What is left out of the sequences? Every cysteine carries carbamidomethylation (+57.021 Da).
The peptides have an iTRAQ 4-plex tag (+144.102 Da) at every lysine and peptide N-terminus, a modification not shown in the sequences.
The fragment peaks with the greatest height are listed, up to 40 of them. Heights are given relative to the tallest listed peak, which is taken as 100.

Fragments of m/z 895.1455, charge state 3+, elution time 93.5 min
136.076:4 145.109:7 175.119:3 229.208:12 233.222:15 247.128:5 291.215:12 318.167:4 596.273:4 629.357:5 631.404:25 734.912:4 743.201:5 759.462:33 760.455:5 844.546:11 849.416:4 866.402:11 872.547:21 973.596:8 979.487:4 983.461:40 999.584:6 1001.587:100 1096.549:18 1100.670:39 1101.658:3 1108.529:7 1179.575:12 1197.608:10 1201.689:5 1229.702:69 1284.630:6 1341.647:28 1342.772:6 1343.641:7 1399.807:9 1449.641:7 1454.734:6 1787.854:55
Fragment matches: 596.273 (y5) | 983.461 (y9) | 1096.549 (y10) | 1284.630 (y12) | 1341.647 (y13) | 1454.734 (y14) | 631.404 (b3) | 759.462 (b4) | 872.547 (b5) | 1001.587 (b6) | 1229.702 (b8) | 1399.807 (b10) | 1179.575 (y11-H2O) | 734.912 (b11-H2O++) | 844.546 (a5) | 973.596 (a6) | 145.109 (intact tag)
Sequence: VKDQIEVELGSTISGSRPTFTM
Confidence in the match: confident, 99%
Modified residues: only the fixed ones | Chemical formula: C111[13C]6H195N29[15N]2O38S | Calculated mass: 2682.4142 Da | Intensity explained: 63% | Taxon: Neisseria gonorrhoeae | Measured neutral mass: 2682.415 Da | Stretches of unproven order: V1-D3, V7-E8, S11-T12, S14-R17, P18-M22

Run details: The sample under study is from Neisseria gonorrhoeae. Sample conditions: material: cells; medium: GC agar; time: 20 h growth; extract: whole-cell lysate, tryptic peptides; itraq channels: reference strain ATCC 49226 (114) and three cephalosporin-resistant clinical isolates (115, 116, 117). Cleaved with trypsin. The mass spectrometer was Q Exactive.